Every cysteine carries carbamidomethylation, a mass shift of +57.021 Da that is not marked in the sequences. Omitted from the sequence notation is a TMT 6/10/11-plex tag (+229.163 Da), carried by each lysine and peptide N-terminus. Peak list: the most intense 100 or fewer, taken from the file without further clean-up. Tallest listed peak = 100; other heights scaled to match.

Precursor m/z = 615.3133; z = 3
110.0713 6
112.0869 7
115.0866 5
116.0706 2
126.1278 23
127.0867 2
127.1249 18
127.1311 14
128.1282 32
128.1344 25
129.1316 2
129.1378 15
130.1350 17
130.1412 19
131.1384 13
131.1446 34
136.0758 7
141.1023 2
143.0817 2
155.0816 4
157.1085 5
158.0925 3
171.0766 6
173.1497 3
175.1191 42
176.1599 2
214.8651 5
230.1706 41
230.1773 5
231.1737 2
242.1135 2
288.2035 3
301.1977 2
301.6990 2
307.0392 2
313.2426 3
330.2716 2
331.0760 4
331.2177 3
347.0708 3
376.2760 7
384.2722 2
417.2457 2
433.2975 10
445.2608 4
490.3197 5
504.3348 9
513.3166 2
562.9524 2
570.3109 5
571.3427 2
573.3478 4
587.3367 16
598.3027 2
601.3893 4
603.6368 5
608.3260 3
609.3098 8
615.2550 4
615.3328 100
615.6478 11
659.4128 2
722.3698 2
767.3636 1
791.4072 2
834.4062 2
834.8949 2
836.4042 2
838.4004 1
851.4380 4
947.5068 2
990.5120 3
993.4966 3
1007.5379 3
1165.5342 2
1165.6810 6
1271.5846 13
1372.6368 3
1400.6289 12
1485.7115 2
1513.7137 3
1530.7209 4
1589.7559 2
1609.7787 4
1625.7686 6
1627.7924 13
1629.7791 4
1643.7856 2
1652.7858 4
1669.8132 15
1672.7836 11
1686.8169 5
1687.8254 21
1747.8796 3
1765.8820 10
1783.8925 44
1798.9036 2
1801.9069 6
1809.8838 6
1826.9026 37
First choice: TNYNDRYDEIRR (99%)
Modified residues: only the fixed ones | Chemical formula: C75[13C]4H123N24[15N]O26 | Explained intensity: 48% | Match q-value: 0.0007 | From protein: Large ribosomal subunit protein eL8 (RPL7A, P62424) | Residues: 224-235 | Protein's organism: Homo sapiens | Stretches of unproven order: Y7-D8
Peaks accounted for: 112.0869 is imm R-NH3; 126.1278 is reporter ion; 127.1249 is reporter ion; 127.1311 is reporter ion; 128.1282 is reporter ion; 128.1344 is reporter ion; 129.1316 is reporter ion; 129.1378 is reporter ion; 130.1350 is reporter ion; 130.1412 is reporter ion; 131.1384 is reporter ion; 131.1446 is reporter ion; 136.0758 is imm Y; 157.1085 is y1-H2O; 158.0925 is y1-NH3; 175.1191 is y1; 230.1706 is intact tag; 231.1737 is intact tag+i; 331.2177 is b1; 445.2608 is b2; 573.3478 is y4; 608.3260 is b3; 609.3098 is parent-H2O³⁺; 722.3698 is b4; 834.4062 is y6-NH3; 851.4380 is y6; 990.5120 is y7-NH3; 993.4966 is b6; 1007.5379 is y7; 1271.5846 is b8; 1372.6368 is a9; 1400.6289 is b9; 1485.7115 is a10; 1513.7137 is b10; 1652.7858 is b11-NH3; 1669.8132 is b11

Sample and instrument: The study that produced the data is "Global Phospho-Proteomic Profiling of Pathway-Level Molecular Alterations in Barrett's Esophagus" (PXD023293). The biological source of the sample is Homo sapiens. Recorded for this sample: material: esophageal biopsy; multiplexed: Barrett's esophagus, paired adjacent normal and non-Barrett's control biopsies. The proteins underwent trypsin digestion. Mass spectrometer: Q Exactive HF-X. The software merged each recognised isotope cluster into one peak at charge 1.